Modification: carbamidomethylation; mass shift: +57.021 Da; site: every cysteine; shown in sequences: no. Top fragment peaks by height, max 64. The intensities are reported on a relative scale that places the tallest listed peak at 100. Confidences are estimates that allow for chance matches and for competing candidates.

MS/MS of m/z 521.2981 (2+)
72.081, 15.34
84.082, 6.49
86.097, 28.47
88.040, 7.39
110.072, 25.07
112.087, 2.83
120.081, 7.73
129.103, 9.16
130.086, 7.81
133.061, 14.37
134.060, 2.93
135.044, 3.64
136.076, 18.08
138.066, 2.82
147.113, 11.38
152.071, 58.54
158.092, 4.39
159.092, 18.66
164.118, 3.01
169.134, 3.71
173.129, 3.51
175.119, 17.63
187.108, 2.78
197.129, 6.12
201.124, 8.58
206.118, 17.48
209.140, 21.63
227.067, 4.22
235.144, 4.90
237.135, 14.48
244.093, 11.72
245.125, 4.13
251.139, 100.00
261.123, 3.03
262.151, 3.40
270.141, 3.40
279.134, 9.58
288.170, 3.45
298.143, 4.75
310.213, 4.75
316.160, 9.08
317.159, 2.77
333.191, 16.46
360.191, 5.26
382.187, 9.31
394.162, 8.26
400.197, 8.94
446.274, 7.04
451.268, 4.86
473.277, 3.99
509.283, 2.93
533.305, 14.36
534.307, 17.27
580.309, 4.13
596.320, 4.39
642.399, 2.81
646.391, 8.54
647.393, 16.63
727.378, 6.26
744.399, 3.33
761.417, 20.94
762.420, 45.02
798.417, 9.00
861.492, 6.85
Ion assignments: 147.11 y1 | 333.19 y2 | 446.27 y3 | 642.40 y5 | 237.14 b2 | 400.20 b3 | 596.32 b5 | 129.10 y1-H2O | 130.09 y1-NH3 | 382.19 b3-H2O | 209.14 a2 | 310.21 internal PVI | 360.19 internal VYP | 473.28 internal YPVI | 72.08 imm. V | 84.08 imm. K-NH3 | 86.10 imm. L/I | 110.07 imm. H | 136.08 imm. Y | 159.09 imm. W
Match: HVYPVIWK
ID confidence: confident
Other possibilities: none found
Monoisotopic mass: 1040.5807 Da; Share of listed intensity explained: 32%; Bonds covered: 5 of 7; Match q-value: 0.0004; From protein: SPARC (ost-1, P34714); Protein positions: 190-197; Precursor neutral mass: 1040.582 Da; Stretches of unproven order: H1-V2, P4-V5

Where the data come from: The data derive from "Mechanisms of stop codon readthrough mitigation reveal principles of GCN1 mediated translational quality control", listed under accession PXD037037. The study's record names Caenorhabditis elegans and Homo sapiens. The protease here was trypsin. Spectra were acquired by HCD fragmentation; the instrument was Q Exactive HF.